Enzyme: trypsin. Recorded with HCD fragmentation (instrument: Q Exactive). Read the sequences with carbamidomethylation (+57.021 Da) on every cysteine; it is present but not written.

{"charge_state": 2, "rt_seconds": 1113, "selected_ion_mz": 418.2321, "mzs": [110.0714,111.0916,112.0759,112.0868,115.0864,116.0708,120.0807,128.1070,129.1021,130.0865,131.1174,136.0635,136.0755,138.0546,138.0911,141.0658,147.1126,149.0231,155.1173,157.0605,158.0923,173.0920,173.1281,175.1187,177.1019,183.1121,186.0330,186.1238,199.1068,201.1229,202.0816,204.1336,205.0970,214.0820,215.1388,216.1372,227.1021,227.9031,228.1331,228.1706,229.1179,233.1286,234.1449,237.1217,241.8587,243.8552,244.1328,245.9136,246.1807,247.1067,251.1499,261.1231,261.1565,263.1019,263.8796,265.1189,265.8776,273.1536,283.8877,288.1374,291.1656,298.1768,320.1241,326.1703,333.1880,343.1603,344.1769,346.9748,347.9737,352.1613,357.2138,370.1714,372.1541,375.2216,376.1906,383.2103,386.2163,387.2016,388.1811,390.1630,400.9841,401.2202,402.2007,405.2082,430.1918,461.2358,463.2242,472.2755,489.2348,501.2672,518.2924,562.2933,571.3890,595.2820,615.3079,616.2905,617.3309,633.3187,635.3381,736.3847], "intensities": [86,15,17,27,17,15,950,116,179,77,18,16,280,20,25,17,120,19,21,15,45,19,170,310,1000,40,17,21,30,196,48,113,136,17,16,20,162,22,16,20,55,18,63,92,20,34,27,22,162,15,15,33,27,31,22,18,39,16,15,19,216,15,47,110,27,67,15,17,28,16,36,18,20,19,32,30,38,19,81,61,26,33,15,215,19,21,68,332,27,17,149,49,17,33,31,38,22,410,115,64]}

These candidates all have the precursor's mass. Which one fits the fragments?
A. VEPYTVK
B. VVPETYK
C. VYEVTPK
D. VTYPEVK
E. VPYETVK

VTYPEVK, candidate D.

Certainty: 0.99
Labelled peaks:
129.1021  y1-H2O
130.0865  y1-NH3
136.0755  Y immonium
147.1126  y1
173.1281  a2
183.1121  b2-H2O
201.1229  b2
228.1706  y2-H2O
246.1807  y2
326.1703  internal PEV
357.2138  y3-H2O
372.1541  internal YPE-H2O
375.2216  y3
390.1630  internal YPE
461.2358  b4
472.2755  y4
489.2348  internal YPEV
617.3309  y5-H2O
635.3381  y5
736.3847  y6